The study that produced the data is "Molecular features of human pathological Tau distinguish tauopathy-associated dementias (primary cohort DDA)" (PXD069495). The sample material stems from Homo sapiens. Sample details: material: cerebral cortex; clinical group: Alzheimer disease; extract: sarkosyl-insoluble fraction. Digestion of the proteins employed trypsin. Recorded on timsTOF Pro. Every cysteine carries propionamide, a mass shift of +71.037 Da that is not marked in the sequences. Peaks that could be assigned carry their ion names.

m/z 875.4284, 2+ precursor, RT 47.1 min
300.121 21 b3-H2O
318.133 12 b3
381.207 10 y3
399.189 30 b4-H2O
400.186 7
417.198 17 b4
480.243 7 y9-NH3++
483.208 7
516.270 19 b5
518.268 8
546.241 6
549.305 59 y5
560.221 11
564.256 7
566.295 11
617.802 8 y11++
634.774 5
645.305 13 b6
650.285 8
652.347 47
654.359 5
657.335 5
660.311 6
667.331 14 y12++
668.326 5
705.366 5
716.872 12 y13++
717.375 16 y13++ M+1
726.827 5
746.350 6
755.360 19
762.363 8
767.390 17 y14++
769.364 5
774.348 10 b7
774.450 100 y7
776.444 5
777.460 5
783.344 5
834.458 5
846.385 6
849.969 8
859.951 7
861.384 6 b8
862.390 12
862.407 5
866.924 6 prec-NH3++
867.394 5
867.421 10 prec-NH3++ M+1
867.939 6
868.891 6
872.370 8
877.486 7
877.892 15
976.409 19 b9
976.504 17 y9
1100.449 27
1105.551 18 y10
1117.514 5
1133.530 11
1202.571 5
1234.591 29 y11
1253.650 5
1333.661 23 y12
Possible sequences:
1. SETVVEESDPKPAFSK: very high, 99%
Elemental formula: C76H120N18O29
Share of listed intensity explained: 59%
Cleavages seen: 10 of 15
From protein: Volume-regulated anion channel subunit LRRC8A (LRRC8A, Q8IWT6)
Location: 174-189
Taxon: Homo sapiens
Neutral mass: 1748.842 Da
Peptide ends: one end was not made by the enzyme